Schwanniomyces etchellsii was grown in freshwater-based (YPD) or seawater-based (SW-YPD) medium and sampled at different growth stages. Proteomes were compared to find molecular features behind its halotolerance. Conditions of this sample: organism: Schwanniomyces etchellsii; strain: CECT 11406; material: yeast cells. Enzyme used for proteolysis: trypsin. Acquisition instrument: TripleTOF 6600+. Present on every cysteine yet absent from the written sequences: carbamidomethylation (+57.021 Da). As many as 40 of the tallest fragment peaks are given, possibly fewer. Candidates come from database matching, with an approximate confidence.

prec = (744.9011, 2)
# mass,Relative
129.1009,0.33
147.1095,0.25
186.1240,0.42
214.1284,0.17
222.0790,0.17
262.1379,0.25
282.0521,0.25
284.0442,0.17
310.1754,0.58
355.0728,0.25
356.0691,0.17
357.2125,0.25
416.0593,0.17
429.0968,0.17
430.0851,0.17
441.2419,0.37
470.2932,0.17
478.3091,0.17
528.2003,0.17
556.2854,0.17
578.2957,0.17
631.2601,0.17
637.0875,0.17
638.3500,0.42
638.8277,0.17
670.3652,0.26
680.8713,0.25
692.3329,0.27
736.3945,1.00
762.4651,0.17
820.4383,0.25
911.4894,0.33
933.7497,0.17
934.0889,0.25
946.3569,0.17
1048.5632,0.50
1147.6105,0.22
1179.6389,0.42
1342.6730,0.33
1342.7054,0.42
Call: NVQVHNKPYVYK
Confidence: 0.99
Calculated monoisotopic mass: 1487.7885 Da
Precursor mass error: -0.6 ppm
Explained intensity: 50%
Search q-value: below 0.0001
Fragment matches: 129.1009 [y1-H2O] | 186.1240 [a2] | 310.1754 [y2] | 441.2419 [b4] | 578.2957 [b5] | 638.3500 [y10++] | 736.3945 [precursor-NH3++] | 820.4383 [b7] | 911.4894 [y7] | 1048.5632 [y8] | 1147.6105 [y9] | 1179.6389 [b10] | 1342.7054 [b11]